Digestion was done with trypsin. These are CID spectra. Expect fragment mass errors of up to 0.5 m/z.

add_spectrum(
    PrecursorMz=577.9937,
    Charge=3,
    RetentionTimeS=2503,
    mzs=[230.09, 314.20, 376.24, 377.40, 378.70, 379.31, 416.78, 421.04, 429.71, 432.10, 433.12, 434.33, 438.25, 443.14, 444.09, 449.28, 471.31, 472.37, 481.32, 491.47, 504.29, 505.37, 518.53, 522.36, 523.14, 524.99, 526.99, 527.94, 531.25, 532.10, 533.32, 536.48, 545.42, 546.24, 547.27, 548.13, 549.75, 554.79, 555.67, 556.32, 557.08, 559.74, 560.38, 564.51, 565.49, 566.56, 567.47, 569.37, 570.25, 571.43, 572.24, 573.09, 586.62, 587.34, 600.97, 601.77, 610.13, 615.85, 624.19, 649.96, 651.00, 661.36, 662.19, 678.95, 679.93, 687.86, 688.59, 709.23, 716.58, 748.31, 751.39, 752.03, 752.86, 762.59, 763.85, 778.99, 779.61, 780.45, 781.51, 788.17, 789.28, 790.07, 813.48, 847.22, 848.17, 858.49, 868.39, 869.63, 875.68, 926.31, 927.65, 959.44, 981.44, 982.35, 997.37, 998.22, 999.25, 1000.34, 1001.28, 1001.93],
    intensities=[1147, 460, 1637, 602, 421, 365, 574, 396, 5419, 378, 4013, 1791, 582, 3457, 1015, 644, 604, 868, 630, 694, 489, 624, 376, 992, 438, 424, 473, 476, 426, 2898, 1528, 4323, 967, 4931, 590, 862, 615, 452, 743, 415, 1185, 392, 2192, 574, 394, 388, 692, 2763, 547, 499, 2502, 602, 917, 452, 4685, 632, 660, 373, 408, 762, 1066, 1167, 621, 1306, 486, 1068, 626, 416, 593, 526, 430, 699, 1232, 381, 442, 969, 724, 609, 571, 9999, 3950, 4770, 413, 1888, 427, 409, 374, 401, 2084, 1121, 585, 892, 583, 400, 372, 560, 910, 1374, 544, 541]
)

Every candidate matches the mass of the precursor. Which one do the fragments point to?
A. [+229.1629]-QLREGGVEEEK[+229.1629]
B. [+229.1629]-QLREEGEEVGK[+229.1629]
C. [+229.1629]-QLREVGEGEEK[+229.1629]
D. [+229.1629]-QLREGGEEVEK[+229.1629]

Candidate B, [+229.1629]-QLREEGEEVGK[+229.1629]. Per candidate, the matched b and y ions number 11 for A, 15 for B, 8 for C and 11 for D.

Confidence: 0.99
Peak assignments:
mz,ion
376.24,y1
377.40,y1 isotope
433.12,y2
443.14,a2 or b5++
532.10,y3
536.48,b7++
600.97,b8++
661.36,y4
662.19,y4 isotope
678.95,b10++ or y10-H2O++
687.86,y10++
790.07,y5
847.22,y6
848.17,y6 isotope